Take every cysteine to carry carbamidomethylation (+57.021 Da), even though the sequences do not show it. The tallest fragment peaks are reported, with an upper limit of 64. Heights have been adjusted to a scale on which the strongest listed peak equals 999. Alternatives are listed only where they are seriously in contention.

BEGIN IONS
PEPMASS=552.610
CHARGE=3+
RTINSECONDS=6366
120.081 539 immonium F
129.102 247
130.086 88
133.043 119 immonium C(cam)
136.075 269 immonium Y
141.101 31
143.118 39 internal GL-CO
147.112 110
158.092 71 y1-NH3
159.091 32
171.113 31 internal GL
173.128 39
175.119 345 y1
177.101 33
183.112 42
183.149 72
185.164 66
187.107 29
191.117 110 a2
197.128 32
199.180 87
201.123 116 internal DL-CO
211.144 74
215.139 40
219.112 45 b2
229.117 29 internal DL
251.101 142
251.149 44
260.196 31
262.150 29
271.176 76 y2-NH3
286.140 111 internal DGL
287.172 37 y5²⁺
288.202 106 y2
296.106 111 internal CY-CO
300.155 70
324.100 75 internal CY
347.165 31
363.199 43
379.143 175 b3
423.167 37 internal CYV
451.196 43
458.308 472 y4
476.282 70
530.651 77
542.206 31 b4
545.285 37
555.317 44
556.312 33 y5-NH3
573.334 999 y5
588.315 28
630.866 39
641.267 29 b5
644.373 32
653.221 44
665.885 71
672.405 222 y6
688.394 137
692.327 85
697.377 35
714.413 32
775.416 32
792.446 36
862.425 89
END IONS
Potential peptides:
  AFCYVDDLVDGLIR (confidence 99%)
PTMs: only the fixed ones | Elemental formula: C74H114N18O23S | Monoisotopic mass: 1654.8025 Da | Matched intensity: 64% | Bond coverage: 9 of 13 | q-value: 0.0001 | From protein: NAD-dependent epimerase/dehydratase domain-containing protein (PANT1444_LOCUS9660, A0A7S0EJQ0) | Stretches of unproven order: A1-F2, D6-L8, G11-L12

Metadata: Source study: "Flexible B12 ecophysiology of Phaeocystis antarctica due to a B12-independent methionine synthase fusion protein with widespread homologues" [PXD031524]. The sample derives from Phaeocystis antarctica. The proteins had been digested by trypsin. Acquired on Q Exactive.